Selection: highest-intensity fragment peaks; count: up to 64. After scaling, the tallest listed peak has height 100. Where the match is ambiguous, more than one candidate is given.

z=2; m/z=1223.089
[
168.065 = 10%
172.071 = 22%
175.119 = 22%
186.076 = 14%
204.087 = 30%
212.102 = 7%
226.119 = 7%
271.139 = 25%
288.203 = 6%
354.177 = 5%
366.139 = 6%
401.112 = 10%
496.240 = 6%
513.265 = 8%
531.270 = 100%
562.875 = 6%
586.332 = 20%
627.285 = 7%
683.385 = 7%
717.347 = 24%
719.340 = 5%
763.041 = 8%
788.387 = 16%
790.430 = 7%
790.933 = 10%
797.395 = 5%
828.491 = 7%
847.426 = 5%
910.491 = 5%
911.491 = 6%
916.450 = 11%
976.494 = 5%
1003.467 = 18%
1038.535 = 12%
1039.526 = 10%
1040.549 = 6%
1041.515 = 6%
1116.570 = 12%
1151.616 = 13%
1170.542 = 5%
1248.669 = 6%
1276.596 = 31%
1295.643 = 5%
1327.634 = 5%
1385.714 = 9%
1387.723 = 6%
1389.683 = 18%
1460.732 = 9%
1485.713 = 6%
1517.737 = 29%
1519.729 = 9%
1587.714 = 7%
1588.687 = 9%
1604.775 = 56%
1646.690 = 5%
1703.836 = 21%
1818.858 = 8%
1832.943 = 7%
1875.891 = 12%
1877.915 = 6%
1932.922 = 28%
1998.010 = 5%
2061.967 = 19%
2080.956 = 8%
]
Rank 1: GNVLEGGDVSGALC(+57.02)LSQAWPGMAR
Confidence in the match: 0.99
Mods: carbamidomethylation on C14
Formula: C103H165N31O34S2
Share of listed intensity explained: 60%
Bonds covered: 19 of 23
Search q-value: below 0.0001
Observed mass: 2444.163 Da
Identified fragments:
[
168.065 = 10% = unknown
172.071 = 22% = b2
175.119 = 22% = y1
186.076 = 14% = unknown
204.087 = 30% = unknown
212.102 = 7% = unknown
226.119 = 7% = unknown
271.139 = 25% = b3
288.203 = 6% = unknown
354.177 = 5% = unknown
366.139 = 6% = unknown
401.112 = 10% = unknown
496.240 = 6% = b5-NH3
513.265 = 8% = b5
531.270 = 100% = y5
562.875 = 6% = unknown
586.332 = 20% = unknown
627.285 = 7% = unknown
683.385 = 7% = unknown
717.347 = 24% = y6
719.340 = 5% = unknown
763.041 = 8% = unknown
788.387 = 16% = y7
790.430 = 7% = unknown
790.933 = 10% = unknown
797.395 = 5% = unknown
828.491 = 7% = unknown
847.426 = 5% = unknown
910.491 = 5% = unknown
911.491 = 6% = unknown
916.450 = 11% = y8
976.494 = 5% = unknown
1003.467 = 18% = y9
1038.535 = 12% = unknown
1039.526 = 10% = unknown
1040.549 = 6% = unknown
1041.515 = 6% = unknown
1116.570 = 12% = y10
1151.616 = 13% = unknown
1170.542 = 5% = unknown
1248.669 = 6% = unknown
1276.596 = 31% = y11
1295.643 = 5% = unknown
1327.634 = 5% = unknown
1385.714 = 9% = unknown
1387.723 = 6% = unknown
1389.683 = 18% = y12
1460.732 = 9% = y13
1485.713 = 6% = unknown
1517.737 = 29% = y14
1519.729 = 9% = unknown
1587.714 = 7% = y15-NH3
1588.687 = 9% = unknown
1604.775 = 56% = y15
1646.690 = 5% = unknown
1703.836 = 21% = y16
1818.858 = 8% = y17
1832.943 = 7% = unknown
1875.891 = 12% = y18
1877.915 = 6% = unknown
1932.922 = 28% = y19
1998.010 = 5% = unknown
2061.967 = 19% = y20
2080.956 = 8% = unknown
]

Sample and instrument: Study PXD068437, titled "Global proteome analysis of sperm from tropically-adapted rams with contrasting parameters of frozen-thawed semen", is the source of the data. The sample is from Ovis aries. Conditions of this sample: strain: hair sheep. Proteins were cut into peptides with trypsin. The mass spectrometer used for acquisition was Q Exactive Plus.